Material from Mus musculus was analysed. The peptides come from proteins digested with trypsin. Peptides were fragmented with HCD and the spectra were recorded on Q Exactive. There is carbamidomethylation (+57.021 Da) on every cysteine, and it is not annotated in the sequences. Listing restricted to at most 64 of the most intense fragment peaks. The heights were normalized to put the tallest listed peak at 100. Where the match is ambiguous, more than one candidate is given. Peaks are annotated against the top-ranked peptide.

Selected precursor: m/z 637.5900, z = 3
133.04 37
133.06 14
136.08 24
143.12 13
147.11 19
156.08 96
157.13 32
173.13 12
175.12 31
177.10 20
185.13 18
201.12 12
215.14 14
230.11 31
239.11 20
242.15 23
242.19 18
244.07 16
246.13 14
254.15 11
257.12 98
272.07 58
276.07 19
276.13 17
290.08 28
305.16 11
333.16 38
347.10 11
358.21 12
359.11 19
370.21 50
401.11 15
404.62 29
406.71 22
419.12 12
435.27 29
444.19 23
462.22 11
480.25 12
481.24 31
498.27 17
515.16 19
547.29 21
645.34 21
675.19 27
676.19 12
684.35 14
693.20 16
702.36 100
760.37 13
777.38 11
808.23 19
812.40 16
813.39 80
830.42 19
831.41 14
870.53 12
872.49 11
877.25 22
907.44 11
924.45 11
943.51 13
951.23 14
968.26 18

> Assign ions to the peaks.
y(1) +H = 156.08, y(2) +T = 257.12, y(3) +L = 370.21, y(4) +Q = 498.27, y(5) +F = 645.34, y(6) +G = 702.36, y(7) +Q = 830.42, y(8) +L = 943.51, b(2) +EC = 290.08, b(3) +E = 419.12, b(5) +NC = 693.20, b(6) +D = 808.23, b(7) +C = 968.26, y(2)-H2O = 239.11, y(4)-H2O = 480.25, y(4)-NH3 = 481.24, y(6)-H2O = 684.35, y(7)-H2O = 812.40, y(7)-NH3 = 813.39, y(7)-H2O++ = 406.71, b(2)-H2O = 272.07, b(3)-H2O = 401.11, b(4)-H2O = 515.16, b(5)-H2O = 675.19, b(7)-NH3 = 951.23, internal LT = 215.14, internal LQ = 242.15, internal CD = 276.07, internal FQ = 276.13, internal QGF = 333.16, immonium C(cam) = 133.04

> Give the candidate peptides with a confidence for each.
ECENCDCLQGFQLTH - 99%

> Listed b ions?
b2, b3, b5, b6 and b7.

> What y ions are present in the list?
y1, y2, y3, y4, y5, y6, y7 and y8.

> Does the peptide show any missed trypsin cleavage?
Missed sites: 0.